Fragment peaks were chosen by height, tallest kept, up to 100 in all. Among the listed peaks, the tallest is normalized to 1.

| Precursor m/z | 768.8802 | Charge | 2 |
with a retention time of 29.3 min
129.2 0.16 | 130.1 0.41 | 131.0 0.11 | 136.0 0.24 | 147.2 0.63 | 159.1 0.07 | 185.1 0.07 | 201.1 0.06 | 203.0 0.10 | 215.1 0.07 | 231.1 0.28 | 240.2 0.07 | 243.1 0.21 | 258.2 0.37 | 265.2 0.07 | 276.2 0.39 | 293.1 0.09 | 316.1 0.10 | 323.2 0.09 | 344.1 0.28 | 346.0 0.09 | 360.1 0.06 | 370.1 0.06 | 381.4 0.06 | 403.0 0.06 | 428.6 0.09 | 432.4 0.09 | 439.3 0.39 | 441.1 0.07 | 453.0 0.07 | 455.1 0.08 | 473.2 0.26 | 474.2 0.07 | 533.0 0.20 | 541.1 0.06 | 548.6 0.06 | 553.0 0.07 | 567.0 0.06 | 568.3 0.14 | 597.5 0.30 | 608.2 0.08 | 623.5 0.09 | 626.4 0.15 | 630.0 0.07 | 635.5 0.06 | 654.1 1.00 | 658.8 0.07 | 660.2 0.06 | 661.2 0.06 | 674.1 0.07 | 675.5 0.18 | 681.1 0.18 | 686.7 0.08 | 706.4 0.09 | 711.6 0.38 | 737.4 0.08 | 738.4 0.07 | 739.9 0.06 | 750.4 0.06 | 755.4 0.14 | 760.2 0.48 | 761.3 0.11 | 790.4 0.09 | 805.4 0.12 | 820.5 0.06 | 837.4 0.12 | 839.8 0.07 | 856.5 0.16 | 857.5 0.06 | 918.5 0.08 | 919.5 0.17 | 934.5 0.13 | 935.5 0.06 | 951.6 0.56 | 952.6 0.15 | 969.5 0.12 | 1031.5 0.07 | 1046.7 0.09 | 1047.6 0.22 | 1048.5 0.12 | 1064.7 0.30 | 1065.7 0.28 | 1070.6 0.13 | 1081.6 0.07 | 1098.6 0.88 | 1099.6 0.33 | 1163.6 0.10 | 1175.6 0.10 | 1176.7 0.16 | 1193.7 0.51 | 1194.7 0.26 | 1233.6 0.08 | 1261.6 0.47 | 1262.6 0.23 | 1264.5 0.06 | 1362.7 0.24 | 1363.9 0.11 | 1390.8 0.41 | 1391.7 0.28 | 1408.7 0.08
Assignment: DDIEINRLEYEK (confident)
Mods: none; Theoretical neutral mass: 1535.7468 Da; Precursor mass error: -0.6 ppm; Matched intensity: 71%; Bonds covered: 11 of 11; Taxon: Ruminiclostridium cellulolyticum
Fragment matches:
- y1, 147.2
- y2, 276.2
- y3, 439.3
- y6, 837.4
- y7, 951.6
- y8, 1064.7
- y8^2, 533.0
- y9, 1193.7
- y9^2, 597.5
- y10^2, 654.1
- y11^2, 711.6
- b2, 231.1
- b3, 344.1
- b4, 473.2
- b7, 856.5
- b8, 969.5
- b9, 1098.6
- b10, 1261.6
- b11, 1390.8
- y1-H2O, 129.2
- y1-NH3, 130.1
- y2-H2O, 258.2
- y6-NH3, 820.5
- y7-NH3, 934.5
- y8-NH3, 1047.6
- y9-H2O, 1175.6
- b4-H2O, 455.1
- b9-NH3, 1081.6
- a2, 203.0
- a3, 316.1
- a9, 1070.6
- a10, 1233.6
- a11, 1362.7
- y4 or b5-H2O, 568.3
- prec-H2O^2, 760.2
- imm(Y), 136.0
- b4 isotope, 474.2
- b7 isotope, 857.5
- y7-NH3 isotope, 935.5
- y7 isotope, 952.6
- y8-NH3 isotope, 1048.5
- b9 isotope, 1099.6
- y9 isotope, 1194.7
- b10 isotope, 1262.6
- b11 isotope, 1391.7

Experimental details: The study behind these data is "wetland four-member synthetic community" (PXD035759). Conditions of this sample: organism: Ruminiclostridium cellulolyticum + Desulfovibrio vulgaris + Methanospirillum hungatei + Methanosaeta concilii; strain: H10 + Hildenborough + JF-1 + GP6; material: cells (quad-culture cell pellet); medium: modified VM medium with 10 g/L cellulose. Proteins were cut into peptides with trypsin. Recorded with HCD fragmentation (instrument: LTQ Orbitrap Elite). Fragment masses are of low resolution, good to about 0.5 m/z.